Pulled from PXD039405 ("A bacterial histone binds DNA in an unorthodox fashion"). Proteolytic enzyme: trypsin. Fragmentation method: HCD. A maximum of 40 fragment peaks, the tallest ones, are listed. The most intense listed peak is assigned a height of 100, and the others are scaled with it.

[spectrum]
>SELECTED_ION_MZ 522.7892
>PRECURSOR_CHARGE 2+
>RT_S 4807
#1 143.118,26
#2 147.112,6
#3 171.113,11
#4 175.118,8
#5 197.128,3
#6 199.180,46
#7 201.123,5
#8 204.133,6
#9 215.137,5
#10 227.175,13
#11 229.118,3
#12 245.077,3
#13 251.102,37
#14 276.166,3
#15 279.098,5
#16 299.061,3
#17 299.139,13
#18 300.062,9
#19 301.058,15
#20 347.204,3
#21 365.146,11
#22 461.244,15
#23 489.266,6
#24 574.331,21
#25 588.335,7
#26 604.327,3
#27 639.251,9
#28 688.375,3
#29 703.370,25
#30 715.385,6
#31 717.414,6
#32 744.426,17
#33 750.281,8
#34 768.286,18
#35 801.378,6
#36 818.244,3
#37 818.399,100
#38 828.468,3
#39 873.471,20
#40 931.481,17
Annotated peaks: 175.118 y1 +R, 276.166 y2 +T, 347.204 y3 +A, 461.244 y4 +N, 574.331 y5 +L, 703.370 y6 +E, 818.399 y7 +D, 931.481 y8 +L, 227.175 b2 +LL, 801.378 y7-NH3, 199.180 a2, 201.123 int LD-CO, 229.118 int LD, 245.077 int DE
Likeliest peptide: LLDELNATR
Confidence: 99%
PTMs: none | Molecular formula: C44H77N13O16 | Monoisotopic mass: 1043.5611 Da | Bond coverage: 8 of 8 | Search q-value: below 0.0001 | Protein: ATP-dependent RNA helicase (B9G79_16745, A0A1Z3NCA9) | Protein positions: 262-270 | Protein's organism: Bdellovibrio bacteriovorus | Order not shown by the fragments: none